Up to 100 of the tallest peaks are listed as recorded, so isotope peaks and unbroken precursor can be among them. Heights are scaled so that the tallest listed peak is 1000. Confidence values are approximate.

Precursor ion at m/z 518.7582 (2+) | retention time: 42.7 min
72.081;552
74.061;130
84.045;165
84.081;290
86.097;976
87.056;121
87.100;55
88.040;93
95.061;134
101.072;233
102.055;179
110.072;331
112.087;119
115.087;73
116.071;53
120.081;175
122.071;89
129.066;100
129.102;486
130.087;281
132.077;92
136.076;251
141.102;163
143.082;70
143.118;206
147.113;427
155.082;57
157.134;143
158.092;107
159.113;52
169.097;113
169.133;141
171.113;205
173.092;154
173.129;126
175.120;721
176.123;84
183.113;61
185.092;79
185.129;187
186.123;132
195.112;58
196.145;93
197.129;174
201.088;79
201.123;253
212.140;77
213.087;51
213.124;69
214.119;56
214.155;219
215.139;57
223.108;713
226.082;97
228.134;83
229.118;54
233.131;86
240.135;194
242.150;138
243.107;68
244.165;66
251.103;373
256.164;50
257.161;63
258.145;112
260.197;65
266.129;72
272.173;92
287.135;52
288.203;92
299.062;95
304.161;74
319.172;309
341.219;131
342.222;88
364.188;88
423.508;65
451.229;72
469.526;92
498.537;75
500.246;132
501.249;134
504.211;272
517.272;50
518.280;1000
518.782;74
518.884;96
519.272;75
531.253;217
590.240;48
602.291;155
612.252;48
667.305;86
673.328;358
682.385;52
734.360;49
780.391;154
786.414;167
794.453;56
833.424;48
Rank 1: SYIAAPDGSR [0.99]
Molecular formula: C44H69N13O16 | Theoretical neutral mass: 1035.4985 Da | Share of listed intensity explained: 31% | Species: Caenorhabditis elegans | Observed mass: 1035.502 Da | Order taken from the database: S1-Y2, P6-D7, G8-S9
Identified fragments: {"86.097": "Imm-L/I", "87.100": "Imm-L/I iso1", "88.040": "Imm-D", "112.087": "Imm-R-NH3", "136.076": "Imm-Y", "158.092": "y1-NH3", "175.120": "y1", "176.123": "y1 iso1", "223.108": "a2", "240.135": "int AAP", "251.103": "b2", "256.164": "int IAA", "266.129": "y5++", "319.172": "y3", "364.188": "b3", "531.253": "y5", "602.291": "y6", "673.328": "y7", "786.414": "y8"}

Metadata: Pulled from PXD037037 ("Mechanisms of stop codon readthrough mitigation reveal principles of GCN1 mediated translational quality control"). Species in the dataset: Caenorhabditis elegans and Homo sapiens. Cleavage enzyme: trypsin. MS instrument: Q Exactive HF | fragmentation: HCD.